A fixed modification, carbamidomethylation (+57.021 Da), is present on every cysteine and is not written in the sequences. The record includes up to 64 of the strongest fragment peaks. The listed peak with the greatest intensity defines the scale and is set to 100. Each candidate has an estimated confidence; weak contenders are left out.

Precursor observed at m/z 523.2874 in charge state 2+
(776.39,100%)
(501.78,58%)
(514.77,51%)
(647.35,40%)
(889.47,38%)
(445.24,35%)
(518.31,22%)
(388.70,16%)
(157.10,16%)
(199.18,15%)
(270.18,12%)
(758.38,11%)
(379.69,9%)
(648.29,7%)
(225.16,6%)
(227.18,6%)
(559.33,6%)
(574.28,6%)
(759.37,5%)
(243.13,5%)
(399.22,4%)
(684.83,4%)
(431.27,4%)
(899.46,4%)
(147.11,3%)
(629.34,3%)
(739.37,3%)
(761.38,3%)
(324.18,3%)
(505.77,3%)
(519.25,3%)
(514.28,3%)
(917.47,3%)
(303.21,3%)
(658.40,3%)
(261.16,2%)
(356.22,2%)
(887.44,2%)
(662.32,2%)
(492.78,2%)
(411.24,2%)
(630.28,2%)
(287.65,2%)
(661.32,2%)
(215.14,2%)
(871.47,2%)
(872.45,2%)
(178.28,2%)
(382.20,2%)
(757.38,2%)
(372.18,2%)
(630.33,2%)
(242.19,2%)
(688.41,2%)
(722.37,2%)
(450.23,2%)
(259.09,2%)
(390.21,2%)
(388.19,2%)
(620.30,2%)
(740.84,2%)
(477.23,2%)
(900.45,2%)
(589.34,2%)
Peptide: [+43.0058]-LIEESQRK
Posterior probability: 0.80
Neutral mass: 1044.560 Da
Annotated peaks: [(147.11, "y1"), (157.10, "b1"), (215.14, "internal-IE-CO"), (242.19, "a2"), (243.13, "internal-IE"), (259.09, "internal-EE"), (270.18, "b2"), (303.21, "y2"), (324.18, "y5(2+)"), (372.18, "internal-IEE"), (379.69, "y6-H2O(2+)"), (388.70, "y6(2+)"), (399.22, "b3"), (431.27, "y3"), (445.24, "y7(2+)"), (450.23, "b7(2+)"), (514.28, "precursor-H2O(2+)"), (514.77, "precursor-NH3(2+)"), (518.31, "y4"), (629.34, "y5-H2O"), (630.33, "y5-NH3"), (647.35, "y5"), (758.38, "y6-H2O"), (759.37, "y6-NH3"), (776.39, "y6"), (871.47, "y7-H2O"), (872.45, "y7-NH3"), (889.47, "y7"), (899.46, "b7")]

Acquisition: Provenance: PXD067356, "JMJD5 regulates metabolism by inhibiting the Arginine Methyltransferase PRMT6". Species listed for the study: Homo sapiens and Mus musculus. Sample conditions: genotype: JMJD5 catalytically dead mutant. Cleavage enzyme: trypsin. Tandem mass spectra were obtained on Orbitrap Fusion Lumos by means of HCD fragmentation.